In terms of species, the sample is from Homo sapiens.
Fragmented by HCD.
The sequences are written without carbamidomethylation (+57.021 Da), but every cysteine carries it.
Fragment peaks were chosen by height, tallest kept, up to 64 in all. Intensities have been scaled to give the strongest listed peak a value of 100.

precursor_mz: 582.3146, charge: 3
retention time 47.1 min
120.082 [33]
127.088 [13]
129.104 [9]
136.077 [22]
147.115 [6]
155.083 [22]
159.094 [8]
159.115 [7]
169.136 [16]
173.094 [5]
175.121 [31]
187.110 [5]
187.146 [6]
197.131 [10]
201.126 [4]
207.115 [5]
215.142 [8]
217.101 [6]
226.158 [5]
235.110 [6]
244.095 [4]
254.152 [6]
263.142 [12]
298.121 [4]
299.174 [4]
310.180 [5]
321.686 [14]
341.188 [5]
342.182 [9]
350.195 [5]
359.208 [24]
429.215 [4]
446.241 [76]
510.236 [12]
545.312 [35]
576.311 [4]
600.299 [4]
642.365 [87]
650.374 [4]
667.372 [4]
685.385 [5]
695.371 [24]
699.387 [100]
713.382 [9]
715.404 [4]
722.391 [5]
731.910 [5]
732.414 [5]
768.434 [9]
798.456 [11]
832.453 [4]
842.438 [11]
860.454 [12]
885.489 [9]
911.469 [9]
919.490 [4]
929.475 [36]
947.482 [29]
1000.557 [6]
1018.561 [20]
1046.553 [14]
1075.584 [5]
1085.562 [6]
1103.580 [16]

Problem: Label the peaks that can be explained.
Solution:
175.121 y1+ +R
359.208 y3+ +PS
446.241 y4+ +S
545.312 y5+ +V
642.365 y6+ +P
321.686 y6++
699.387 y7+ +G
350.195 y7++
798.456 y8+ +V
885.489 y9+ +S
600.299 b5+
713.382 b6+ +I
860.454 b7+ +F
947.482 b8+ +S
1046.553 b9+ +V
1103.580 b10+ +G
342.182 y3-NH3+
429.215 y4-NH3+
341.188 y7-H2O++
695.371 b6-H2O+
842.438 b7-H2O+
929.475 b8-H2O+
1085.562 b10-H2O+
685.385 a6+
832.453 a7+
919.490 a8+
1018.561 a9+
1075.584 a10+
576.311 p-H2O+++
127.088 int. GP-CO
155.083 int. GP
159.115 int. SV-CO
169.136 int. PV-CO
187.110 int. SV
197.131 int. PV
207.115 int. FS-CO
217.101 int. FS-H2O
235.110 int. FS
254.152 int. VGP
120.082 immonium F
159.094 immonium W

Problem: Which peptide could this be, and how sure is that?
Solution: (+42.01)-GWSRAIFSVGPVSPSR (confidence 0.99)

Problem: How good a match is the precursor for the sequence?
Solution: theoretical_mz=582.3092; error=+9.3 ppm.

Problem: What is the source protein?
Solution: Leukocyte immunoglobulin-like receptor subfamily A member 1 (LILRA1, O75019), residues 176 to 191.